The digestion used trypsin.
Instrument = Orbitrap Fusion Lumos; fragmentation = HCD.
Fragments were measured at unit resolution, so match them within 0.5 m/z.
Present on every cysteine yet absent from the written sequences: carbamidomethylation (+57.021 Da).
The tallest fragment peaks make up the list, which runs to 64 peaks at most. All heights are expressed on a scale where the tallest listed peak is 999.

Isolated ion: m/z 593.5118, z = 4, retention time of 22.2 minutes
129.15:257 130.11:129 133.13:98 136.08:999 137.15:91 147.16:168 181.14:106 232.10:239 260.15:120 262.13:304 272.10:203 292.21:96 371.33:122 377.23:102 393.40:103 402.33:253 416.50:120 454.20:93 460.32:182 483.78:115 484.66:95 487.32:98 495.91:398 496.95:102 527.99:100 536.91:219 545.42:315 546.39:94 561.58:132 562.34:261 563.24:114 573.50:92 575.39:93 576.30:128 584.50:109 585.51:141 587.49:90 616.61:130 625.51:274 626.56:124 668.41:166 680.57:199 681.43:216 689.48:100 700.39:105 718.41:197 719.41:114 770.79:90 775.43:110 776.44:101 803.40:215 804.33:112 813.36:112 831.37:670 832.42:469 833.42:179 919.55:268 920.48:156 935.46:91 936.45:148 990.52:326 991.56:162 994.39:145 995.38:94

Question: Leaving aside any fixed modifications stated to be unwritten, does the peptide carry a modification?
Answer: No.

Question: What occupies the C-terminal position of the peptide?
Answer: Lysine (K)

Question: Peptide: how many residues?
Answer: 21 amino acid residues.

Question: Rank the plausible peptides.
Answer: TQHEDGYYQCVASNGVGKDDK
Confidence: 0.99

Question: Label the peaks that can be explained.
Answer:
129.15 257 y1-H2O
130.11 129 unassigned
133.13 98 unassigned
136.08 999 imm(Y)
137.15 91 unassigned
147.16 168 y1
181.14 106 unassigned
232.10 239 unassigned
260.15 120 unassigned
262.13 304 y2
272.10 203 unassigned
292.21 96 unassigned
371.33 122 unassigned
377.23 102 y3
393.40 103 unassigned
402.33 253 unassigned
416.50 120 unassigned
454.20 93 unassigned
460.32 182 unassigned
483.78 115 unassigned
484.66 95 unassigned
487.32 98 unassigned
495.91 398 y10^2
496.95 102 unassigned
527.99 100 unassigned
536.91 219 unassigned
545.42 315 y11^2
546.39 94 unassigned
561.58 132 unassigned
562.34 261 y5
563.24 114 y5+i
573.50 92 unassigned
575.39 93 unassigned
576.30 128 unassigned
584.50 109 unassigned
585.51 141 unassigned
587.49 90 unassigned
616.61 130 unassigned
625.51 274 y12^2
626.56 124 unassigned
668.41 166 unassigned
680.57 199 unassigned
681.43 216 unassigned
689.48 100 y13^2
700.39 105 y7-H2O
718.41 197 y7
719.41 114 y7+i
770.79 90 y14^2 or b13^2
775.43 110 unassigned
776.44 101 unassigned
803.40 215 a7
804.33 112 unassigned
813.36 112 b7-H2O
831.37 670 b7
832.42 469 y8
833.42 179 y8+i
919.55 268 y9
920.48 156 y9+i
935.46 91 unassigned
936.45 148 unassigned
990.52 326 y10
991.56 162 y10+i
994.39 145 b8
995.38 94 b8+i

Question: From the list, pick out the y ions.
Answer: y1, y2, y3, y5, y7, y8, y9, y10, y11, y12 and y13.

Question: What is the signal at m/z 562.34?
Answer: m/z 562.34 is labelled y5, which refers to the last 5 residues (GKDDK), charge 1+.

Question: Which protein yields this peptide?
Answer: Neuroglian-like (A0A913YNL4), residues 310 to 330.